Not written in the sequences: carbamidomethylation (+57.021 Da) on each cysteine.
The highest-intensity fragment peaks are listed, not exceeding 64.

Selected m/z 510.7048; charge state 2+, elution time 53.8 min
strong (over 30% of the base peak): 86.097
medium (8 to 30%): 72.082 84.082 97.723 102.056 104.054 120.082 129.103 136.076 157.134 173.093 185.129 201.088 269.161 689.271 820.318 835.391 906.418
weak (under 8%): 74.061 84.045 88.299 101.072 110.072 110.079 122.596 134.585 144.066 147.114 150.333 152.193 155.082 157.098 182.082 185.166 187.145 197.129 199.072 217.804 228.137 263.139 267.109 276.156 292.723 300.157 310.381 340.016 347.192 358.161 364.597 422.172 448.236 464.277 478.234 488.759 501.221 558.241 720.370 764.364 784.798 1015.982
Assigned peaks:
  269.161 y2
  558.241 y4
  689.271 y5
  820.318 y6
  201.088 b2
  173.093 a2
  267.109 internal EH
  84.045 Imm-E-H2O
  86.097 Imm-L/I
  102.056 Imm-E
  104.054 Imm-M
  110.072 Imm-H
Proposed peptide: AEMMCEHL
Est. probability: 0.95
Competing matches: none in contention
Chemical formula: C40H65N11O14S3 | Explained intensity: 49% | Protein's organism: Nematostella vectensis | Precursor neutral mass: 1019.395 Da | Termini: one end was not made by the enzyme | Residues the ladder does not order: A1-E2, C5-E6, H7-L8

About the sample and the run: In terms of species, the sample is from Nematostella vectensis. Digestion: trypsin. Instrument = Q Exactive; fragmentation = HCD.